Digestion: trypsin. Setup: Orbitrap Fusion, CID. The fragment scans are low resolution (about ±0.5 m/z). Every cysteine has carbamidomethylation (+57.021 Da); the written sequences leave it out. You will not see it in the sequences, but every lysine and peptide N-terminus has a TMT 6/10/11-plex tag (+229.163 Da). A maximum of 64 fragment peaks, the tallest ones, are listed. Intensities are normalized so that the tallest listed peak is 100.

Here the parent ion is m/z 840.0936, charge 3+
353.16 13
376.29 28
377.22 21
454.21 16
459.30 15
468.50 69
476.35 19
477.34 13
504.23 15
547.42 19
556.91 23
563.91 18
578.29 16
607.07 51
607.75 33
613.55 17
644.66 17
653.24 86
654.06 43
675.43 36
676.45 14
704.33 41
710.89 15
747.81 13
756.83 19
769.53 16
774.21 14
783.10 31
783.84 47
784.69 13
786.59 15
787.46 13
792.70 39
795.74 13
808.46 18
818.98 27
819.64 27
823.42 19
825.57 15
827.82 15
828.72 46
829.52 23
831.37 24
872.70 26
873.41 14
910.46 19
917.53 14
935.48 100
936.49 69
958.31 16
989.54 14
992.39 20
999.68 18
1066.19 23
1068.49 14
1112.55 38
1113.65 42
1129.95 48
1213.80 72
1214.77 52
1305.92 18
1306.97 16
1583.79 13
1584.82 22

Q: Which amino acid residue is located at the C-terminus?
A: K = lysine.

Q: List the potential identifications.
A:
  M(ox)TFQDMITPDSAPLM(ox)TTK (85%)
  MTFQDM(ox)ITPDSAPLM(ox)TTK (15%)

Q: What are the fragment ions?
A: 376.29 (y1 +K) | 578.29 (y3 +TT) | 935.48 (y6 +PLM(ox)) | 468.50 (y6^2) | 547.42 (y8^2 +SA) | 653.24 (y10^2 +PD) | 1112.55 (b7) | 1213.80 (b8 +T) | 756.83 (b11^2 +PDS) | 1583.79 (b12 +A) | 792.70 (b12^2) | 459.30 (y2-H2O) | 917.53 (y6-H2O) | 989.54 (y7-NH3) | 747.81 (b11-H2O^2) | 704.33 (y11^2 or b10-H2O^2) | 936.49 (y6+i) | 1214.77 (b8+i)

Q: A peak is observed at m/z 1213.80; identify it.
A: That's b8 at m/z 1213.80, in other words the first 8 residues (MTFQDMIT), charge 1+.

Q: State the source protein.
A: DOMON domain-containing protein (PAPYR_83, A0ABQ8UWN4), residues 139 to 156.

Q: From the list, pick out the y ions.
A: y1, y3, y6, y8 and y10.